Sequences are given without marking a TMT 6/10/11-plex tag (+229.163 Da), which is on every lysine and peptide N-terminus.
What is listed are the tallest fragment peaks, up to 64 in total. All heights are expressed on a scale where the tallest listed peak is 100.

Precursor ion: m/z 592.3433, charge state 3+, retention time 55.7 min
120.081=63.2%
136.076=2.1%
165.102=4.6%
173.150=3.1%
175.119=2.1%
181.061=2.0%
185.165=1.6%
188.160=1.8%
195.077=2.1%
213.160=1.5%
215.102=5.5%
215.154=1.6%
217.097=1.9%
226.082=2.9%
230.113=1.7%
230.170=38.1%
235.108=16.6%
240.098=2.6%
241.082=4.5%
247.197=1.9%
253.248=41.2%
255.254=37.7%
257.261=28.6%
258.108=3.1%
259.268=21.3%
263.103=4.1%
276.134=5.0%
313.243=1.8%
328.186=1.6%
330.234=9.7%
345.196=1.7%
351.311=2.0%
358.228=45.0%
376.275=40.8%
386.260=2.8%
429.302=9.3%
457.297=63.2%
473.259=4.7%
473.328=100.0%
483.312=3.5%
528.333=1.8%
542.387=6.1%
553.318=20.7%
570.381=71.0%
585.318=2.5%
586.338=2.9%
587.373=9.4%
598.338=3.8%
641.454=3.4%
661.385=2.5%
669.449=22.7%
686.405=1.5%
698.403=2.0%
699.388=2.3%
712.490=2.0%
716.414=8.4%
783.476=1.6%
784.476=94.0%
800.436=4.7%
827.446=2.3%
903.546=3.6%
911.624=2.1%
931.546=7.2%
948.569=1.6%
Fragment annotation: {"y1 +K": 376.28, "y2 +P": 473.33, "y3 +N": 587.37, "y4 +E": 716.41, "b1 +Q": 358.23, "b2 +V": 457.30, "b3 +L": 570.38, "b4 +V": 669.45, "b5 +D": 784.48, "b6 +F": 931.55, "y4-H2O": 698.40, "y4-NH3": 699.39, "y5-NH3": 827.45, "a1": 330.23, "a2": 429.30, "a3": 542.39, "a4": 641.45, "a6": 903.55, "parent-H2O³⁺": 586.34, "VL-CO internal": 185.17, "VL internal": 213.16, "VD internal": 215.10, "QE-CO internal": 230.11, "DF-CO internal": 235.11, "QE-H2O internal": 240.10, "QE internal": 258.11, "DF internal": 263.10, "FQ internal": 276.13, "LVD internal": 328.19, "F immonium": 120.08, "intact tag": 230.17}
First choice: QVLVDFQENPK, confident, 99%
Mods: only the fixed ones
Formula: C75[13C]8H133N17[15N]2O23
Theoretical neutral mass: 1774.0031 Da
Explained intensity: 75%
Protein: Hsp70-Hsp90 organizing protein 2 (KIW84_025240, A0A9D4YIN8)
Protein positions: 543-553
Observed mass: 1774.008 Da
Residues the ladder does not order: none

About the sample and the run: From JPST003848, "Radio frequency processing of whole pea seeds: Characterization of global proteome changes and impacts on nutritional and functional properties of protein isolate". Taxon: Lathyrus oleraceus subsp. oleraceus. Conditions of this sample: material: seed protein isolate. Proteolytic enzyme: trypsin. Instrument = Q Exactive.